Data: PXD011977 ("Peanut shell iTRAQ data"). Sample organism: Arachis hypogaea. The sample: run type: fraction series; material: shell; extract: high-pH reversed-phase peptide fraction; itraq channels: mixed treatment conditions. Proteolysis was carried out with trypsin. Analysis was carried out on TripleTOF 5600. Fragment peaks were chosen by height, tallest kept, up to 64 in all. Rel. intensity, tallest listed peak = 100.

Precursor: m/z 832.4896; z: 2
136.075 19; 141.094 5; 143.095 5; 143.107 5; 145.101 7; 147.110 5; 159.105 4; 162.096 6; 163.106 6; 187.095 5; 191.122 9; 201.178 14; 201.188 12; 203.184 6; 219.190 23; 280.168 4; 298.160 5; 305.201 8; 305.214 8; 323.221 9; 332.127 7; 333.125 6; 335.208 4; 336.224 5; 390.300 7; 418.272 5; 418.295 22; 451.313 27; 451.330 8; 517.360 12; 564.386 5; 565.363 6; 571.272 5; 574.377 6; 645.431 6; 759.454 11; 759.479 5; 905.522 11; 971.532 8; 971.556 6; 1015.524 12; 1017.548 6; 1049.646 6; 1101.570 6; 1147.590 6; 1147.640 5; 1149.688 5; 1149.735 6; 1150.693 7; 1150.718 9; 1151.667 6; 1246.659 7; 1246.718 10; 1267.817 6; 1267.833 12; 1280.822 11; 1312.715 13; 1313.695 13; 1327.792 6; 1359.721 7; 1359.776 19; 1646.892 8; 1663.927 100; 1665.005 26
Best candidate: [+304.2054]-IVGANPDEIK[+304.2054] 0.99
Molecular formula: C60[13C]14H126N18[15N]2O22
Theoretical neutral mass: 1662.9766 Da
Matched intensity: 20%
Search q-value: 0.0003
Order not shown by the fragments: P6-D7, E8-I9
Fragment assignments: 305.214 cleaved tag, 390.300 a1, 418.295 b1, 451.313 y1, 517.360 b2, 574.377 b3, 645.431 b4, 759.454 b5, 905.522 y5, 971.556 b7, 1147.640 y8, 1246.718 y9